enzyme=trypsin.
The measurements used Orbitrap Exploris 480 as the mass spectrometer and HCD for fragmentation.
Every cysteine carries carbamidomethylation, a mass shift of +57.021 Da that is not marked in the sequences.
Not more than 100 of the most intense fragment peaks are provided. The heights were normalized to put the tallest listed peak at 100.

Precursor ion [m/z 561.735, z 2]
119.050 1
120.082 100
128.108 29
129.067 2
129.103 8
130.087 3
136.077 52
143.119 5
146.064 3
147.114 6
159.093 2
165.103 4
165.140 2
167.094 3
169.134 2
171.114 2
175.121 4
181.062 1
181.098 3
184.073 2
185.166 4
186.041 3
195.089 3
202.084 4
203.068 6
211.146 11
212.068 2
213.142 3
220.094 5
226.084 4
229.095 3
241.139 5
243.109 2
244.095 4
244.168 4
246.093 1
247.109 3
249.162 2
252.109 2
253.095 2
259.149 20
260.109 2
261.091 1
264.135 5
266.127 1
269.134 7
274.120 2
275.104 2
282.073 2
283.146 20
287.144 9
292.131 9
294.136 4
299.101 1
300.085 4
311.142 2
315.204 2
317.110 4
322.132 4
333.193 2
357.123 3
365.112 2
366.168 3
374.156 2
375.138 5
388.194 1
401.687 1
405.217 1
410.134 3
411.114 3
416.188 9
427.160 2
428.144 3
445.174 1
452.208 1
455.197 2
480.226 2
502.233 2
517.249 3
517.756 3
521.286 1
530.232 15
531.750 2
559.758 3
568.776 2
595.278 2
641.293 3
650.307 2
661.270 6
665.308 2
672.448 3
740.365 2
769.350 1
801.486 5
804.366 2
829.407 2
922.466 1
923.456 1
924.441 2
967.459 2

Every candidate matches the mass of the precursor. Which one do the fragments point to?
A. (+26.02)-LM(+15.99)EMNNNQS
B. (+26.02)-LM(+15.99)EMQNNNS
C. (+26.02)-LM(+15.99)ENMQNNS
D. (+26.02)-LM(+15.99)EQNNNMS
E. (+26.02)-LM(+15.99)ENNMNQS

C ((+26.02)-LM(+15.99)ENMQNNS). Matched ions (b and y): 3 for A, 3 for B, 5 for C, 2 for D and 3 for E.

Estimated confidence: strong
Assigned peaks: a2 (259.149), b4 (530.232), b2 (287.144), b3 (416.188), b2-H2O (269.134), y2-NH3 (203.068), b5 (661.270), y2 (220.094), y3-NH3 (317.110), y2-H2O (202.084), a4 (502.233), y4-NH3 (445.174), a3 (388.194)